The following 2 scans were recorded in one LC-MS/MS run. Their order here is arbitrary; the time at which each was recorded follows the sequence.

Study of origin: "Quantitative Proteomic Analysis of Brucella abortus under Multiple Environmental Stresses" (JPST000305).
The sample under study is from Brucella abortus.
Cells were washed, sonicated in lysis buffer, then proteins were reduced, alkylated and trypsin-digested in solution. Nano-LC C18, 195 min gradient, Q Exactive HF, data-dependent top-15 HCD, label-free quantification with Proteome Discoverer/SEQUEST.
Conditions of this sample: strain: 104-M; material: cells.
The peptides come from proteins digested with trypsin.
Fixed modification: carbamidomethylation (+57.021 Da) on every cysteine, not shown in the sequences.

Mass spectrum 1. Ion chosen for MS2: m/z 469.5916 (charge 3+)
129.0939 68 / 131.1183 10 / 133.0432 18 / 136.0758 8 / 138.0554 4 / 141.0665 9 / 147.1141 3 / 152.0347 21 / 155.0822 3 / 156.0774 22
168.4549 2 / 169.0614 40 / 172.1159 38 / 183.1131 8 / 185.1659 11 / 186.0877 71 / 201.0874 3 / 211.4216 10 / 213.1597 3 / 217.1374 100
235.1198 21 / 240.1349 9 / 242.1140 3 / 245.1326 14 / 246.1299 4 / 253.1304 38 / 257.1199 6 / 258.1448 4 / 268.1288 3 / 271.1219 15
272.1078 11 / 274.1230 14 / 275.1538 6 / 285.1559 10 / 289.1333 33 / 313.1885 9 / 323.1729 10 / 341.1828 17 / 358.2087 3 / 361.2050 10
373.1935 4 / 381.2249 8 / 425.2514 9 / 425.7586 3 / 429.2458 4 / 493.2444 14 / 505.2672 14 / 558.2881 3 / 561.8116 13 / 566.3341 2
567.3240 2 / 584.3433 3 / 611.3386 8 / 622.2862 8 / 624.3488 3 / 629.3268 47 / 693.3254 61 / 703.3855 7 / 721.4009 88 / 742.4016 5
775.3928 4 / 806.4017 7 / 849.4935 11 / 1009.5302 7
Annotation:
mz,ion
133.0432,imm(C(cam))
156.0774,y1
169.0614,b2-NH3
186.0877,b2
235.1198,y2-H2O
242.1140,PGS internal
253.1304,y2
268.1288,b3-NH3
285.1559,b3
341.1828,PGSV internal
361.2050,y7++
373.1935,VLC internal
381.2249,y3
425.2514,y8++
505.2672,y9++
561.8116,y10++
566.3341,PGSVKP internal
567.3240,y5
611.3386,y11++
624.3488,y6
703.3855,y7-H2O
721.4009,y7
849.4935,y8
1009.5302,y9
Proposed sequence: GQVLCKPGSVKPH
ID confidence: near certain, 99%
Retention time: 16.3 min

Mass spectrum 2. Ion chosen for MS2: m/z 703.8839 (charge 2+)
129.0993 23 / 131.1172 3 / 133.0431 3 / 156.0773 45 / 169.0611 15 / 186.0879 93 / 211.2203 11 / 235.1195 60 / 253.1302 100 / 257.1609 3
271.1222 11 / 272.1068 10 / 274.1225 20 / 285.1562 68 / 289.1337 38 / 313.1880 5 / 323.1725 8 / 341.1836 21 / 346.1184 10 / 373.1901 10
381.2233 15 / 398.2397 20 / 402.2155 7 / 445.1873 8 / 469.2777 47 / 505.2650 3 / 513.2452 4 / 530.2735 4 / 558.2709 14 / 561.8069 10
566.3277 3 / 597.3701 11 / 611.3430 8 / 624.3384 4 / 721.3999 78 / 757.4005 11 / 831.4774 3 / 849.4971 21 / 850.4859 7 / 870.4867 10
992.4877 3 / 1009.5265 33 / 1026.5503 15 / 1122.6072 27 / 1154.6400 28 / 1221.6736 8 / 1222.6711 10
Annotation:
mz,ion
133.0431,imm(C(cam))
156.0773,y1
169.0611,b2-NH3
186.0879,b2
235.1195,y2-H2O
253.1302,y2
257.1609,a3
274.1225,LC internal
285.1562,b3
289.1337,CK internal
341.1836,PGSV internal
373.1901,VLC internal
381.2233,y3
398.2397,b4
402.2155,LCK internal
469.2777,PGSVK internal
505.2650,y9++
530.2735,a5
558.2709,b5
561.8069,y10++
566.3277,PGSVKP internal
611.3430,y11++
624.3384,y6
721.3999,y7
831.4774,y8-H2O
849.4971,y8
992.4877,y9-NH3
1009.5265,y9
1026.5503,b10
1122.6072,y10
1154.6400,b11
1221.6736,y11
1222.6711,y11 isotope
Proposed sequence: GQVLCKPGSVKPH
ID confidence: near certain, 99%
Retention time: 16.4 min